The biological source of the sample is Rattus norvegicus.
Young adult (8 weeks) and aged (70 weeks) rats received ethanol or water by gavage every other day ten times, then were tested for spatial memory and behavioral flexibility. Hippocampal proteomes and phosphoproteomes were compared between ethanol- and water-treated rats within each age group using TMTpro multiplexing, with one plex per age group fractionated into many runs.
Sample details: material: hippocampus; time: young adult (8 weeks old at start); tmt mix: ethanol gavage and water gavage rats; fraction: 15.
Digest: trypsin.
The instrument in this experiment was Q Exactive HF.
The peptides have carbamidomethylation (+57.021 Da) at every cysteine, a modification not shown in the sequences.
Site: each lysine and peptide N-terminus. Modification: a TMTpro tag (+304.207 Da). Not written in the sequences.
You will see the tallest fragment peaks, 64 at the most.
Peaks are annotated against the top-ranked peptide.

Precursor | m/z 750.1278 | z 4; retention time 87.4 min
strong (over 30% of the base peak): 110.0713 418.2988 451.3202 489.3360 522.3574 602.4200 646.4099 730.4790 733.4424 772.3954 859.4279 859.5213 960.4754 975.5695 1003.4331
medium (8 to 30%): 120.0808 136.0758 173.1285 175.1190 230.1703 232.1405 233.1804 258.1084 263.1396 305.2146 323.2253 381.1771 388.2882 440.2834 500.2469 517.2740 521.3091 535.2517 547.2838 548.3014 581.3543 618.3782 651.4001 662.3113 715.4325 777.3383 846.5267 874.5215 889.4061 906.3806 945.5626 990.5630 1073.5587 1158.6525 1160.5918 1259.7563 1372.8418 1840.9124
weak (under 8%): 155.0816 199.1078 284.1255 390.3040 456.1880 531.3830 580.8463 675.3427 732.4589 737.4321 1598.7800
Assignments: 175.1190 -> y1; 232.1405 -> y2; 284.1255 -> internal PGE; 305.2146 -> intact tag; 381.1771 -> internal EPPG; 390.3040 -> a1; 418.2988 -> b1; 531.3830 -> b2; 535.2517 -> internal PPGEPG; 547.2838 -> y5; 646.4099 -> b3; 662.3113 -> y6; 715.4325 -> b4-H2O; 733.4424 -> b4; 777.3383 -> y7; 846.5267 -> b5; 906.3806 -> y8; 975.5695 -> b6; 1003.4331 -> y9
ID: LLDSLEPPGEPGPSTSIPEN[Deamidated]DTVDGR 0.99
Modified residues: deamidation on N20; Molecular formula: C122[13C]7H206N30[15N]2O49; Error: +1.1 ppm; Explained intensity: 28%; Cleavages seen: 13 of 25; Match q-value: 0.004; Protein match: RCG52996, isoform CRA_a (Tfg, Q6AYR1); Position in protein: 119-144; Organism: Rattus norvegicus; Residues the ladder does not order: P7-I17, T22-D24